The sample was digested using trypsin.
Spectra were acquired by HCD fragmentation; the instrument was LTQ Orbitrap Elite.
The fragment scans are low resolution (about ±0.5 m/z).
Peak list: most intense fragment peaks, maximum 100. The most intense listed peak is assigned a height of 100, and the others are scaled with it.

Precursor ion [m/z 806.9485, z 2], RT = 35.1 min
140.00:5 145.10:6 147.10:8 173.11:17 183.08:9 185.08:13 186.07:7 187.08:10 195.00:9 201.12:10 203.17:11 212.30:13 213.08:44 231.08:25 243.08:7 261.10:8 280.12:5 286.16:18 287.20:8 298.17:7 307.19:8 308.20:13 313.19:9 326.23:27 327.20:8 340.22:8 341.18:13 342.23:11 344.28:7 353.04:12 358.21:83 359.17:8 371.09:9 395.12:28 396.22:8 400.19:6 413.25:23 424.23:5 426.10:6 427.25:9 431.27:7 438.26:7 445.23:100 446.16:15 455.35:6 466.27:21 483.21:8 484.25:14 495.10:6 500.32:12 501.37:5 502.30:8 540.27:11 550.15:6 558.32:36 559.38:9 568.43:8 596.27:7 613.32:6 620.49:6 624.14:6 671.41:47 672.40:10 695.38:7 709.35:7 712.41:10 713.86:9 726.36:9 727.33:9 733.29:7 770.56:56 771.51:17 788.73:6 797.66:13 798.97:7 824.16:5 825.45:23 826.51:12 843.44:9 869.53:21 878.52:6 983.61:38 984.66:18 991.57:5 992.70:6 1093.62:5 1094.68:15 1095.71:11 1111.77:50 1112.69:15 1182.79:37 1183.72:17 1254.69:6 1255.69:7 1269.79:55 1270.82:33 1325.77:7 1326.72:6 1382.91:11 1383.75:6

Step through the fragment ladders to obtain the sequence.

Neutral mass 1611.882 Da (precursor m/z 806.9485, 2+).

y-ion ladder, read starting at the C-terminus, from H2O plus a proton (19.018):
y1 147.10: +128.08 = K/Q
y2 261.10: +114.00 = N
y3 358.21: +97.11 = P
y4 445.23: +87.02 = S
y5 558.32: +113.09 = L/I
y6 671.41: +113.09 = L/I
y7 770.56: +99.15 = V
y8 869.53: +98.97 = V
y9 983.61: +114.08 = N
y10 1111.77: +128.16 = K/Q
y11 1182.79: +71.02 = A
y12 1269.79: +87.00 = S
y13 1382.91: +113.12 = L/I
Last y -> MH+ (whole peptide): 229.98 = a gap consistent with D + D, or E + T, or M + V

b ladder (N-terminus first), start = proton (1.007):
b2 231.08: +230.07 = a gap consistent with D + D, or E + T, or M + V
b3 344.28: +113.20 = L/I
b4 431.27: +86.99 = S
b5 502.30: +71.03 = A
b ion 843.44: +341.14 = a gap that this step does not resolve
b ion 1255.69: +412.25 = a gap that this step does not resolve
What is left from the last b ion to MH+ less water: 339.19 = a gap that this step does not resolve

Sequence with mass gaps: <gap 230.07>LSA(K/Q)NVVLLSPN(K/Q). I and L are not distinguished.

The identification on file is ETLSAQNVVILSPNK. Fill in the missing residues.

- ET: calculated 230.090, observed 230.07
Total: 1611.883 Da calculated, 1611.882 Da from the precursor.

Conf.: almost certain
Assigned peaks:
- 147.10: y1
- 203.17: a2
- 213.08: b2-H2O
- 231.08: b2
- 243.08: y2-H2O
- 261.10: y2
- 326.23: b3-H2O
- 340.22: y3-H2O
- 341.18: y3-NH3
- 344.28: b3
- 358.21: y3
- 359.17: y3 isotope
- 413.25: b4-H2O
- 427.25: y4-H2O
- 431.27: b4
- 445.23: y4
- 446.16: y4 isotope
- 484.25: b5-H2O
- 502.30: b5
- 540.27: y5-H2O
- 558.32: y5
- 559.38: y5 isotope
- 613.32: b6-NH3
- 671.41: y6
- 672.40: y6 isotope
- 726.36: b7-H2O
- 770.56: y7
- 771.51: y7 isotope
- 825.45: b8-H2O
- 826.51: b8-H2O isotope
- 843.44: b8
- 869.53: y8
- 983.61: y9
- 984.66: y9 isotope
- 1093.62: y10-H2O
- 1111.77: y10
- 1112.69: y10 isotope
- 1182.79: y11
- 1183.72: y11 isotope
- 1255.69: b12
- 1269.79: y12
- 1270.82: y12 isotope
- 1382.91: y13
- 1383.75: y13 isotope